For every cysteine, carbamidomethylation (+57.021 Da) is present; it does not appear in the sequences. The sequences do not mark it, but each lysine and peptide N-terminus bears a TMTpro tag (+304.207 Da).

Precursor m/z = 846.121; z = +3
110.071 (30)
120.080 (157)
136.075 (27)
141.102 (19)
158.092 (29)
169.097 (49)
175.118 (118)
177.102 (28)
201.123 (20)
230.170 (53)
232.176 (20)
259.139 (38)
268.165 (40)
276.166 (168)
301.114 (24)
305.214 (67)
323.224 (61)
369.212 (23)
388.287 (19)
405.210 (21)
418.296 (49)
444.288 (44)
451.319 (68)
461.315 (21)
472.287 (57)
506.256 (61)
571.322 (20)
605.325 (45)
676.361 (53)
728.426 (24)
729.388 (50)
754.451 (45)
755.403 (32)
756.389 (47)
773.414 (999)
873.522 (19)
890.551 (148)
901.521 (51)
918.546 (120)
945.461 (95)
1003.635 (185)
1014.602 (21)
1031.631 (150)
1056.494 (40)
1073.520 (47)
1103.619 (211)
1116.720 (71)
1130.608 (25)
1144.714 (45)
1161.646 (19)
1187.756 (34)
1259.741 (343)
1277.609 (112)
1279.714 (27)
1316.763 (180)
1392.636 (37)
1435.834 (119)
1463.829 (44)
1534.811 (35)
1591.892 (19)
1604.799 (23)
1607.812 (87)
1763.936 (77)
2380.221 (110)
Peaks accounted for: 773.414 -> y7, 1259.741 -> b9, 1003.635 -> a7, 1316.763 -> b10, 276.166 -> y2, 120.080 -> imm F, 1031.631 -> b7, 890.551 -> a6, 918.546 -> b6, 1435.834 -> a11, 175.118 -> y1, 1277.609 -> y12, 945.461 -> y9, 1763.936 -> b14, 1116.720 -> a8, 305.214 -> intact tag, 506.256 -> y4, 676.361 -> y6, 901.521 -> b6-NH3, 169.097 -> PA internal, 756.389 -> y7-NH3, 1073.520 -> y10, 1144.714 -> b8, 754.451 -> b5-NH3, 605.325 -> y5, 1463.829 -> b11, 268.165 -> PAV internal, 1056.494 -> y10-NH3, 259.139 -> y2-NH3, 1392.636 -> y13, 755.403 -> y7-H2O, 158.092 -> y1-NH3, 301.114 -> QGD internal, 369.212 -> PAVT internal, 405.210 -> y3, 1014.602 -> b7-NH3, 461.315 -> b1, 571.322 -> PVGGFL internal, 201.123 -> VT internal, 1591.892 -> b12, 141.102 -> PA-CO internal
Suggested sequence: RPVGGFLLDGFQGDPAVTETR
Match probability: 99%
Mods: only the fixed ones
Formula: C107[13C]7H179N29[15N]2O34
Monoisotopic mass: 2535.3406 Da
Cleavages seen: 15 of 20
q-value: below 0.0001
Residues whose order the peaks leave open: P2-F6, G13-D14

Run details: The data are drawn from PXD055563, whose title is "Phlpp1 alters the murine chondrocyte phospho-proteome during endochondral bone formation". Species: Mus musculus. Recorded for this sample: material: chondrocytes; extract: total protein (unenriched); fraction: 09. Proteins were proteolysed with trypsin. Instrument of acquisition: Orbitrap Fusion Lumos.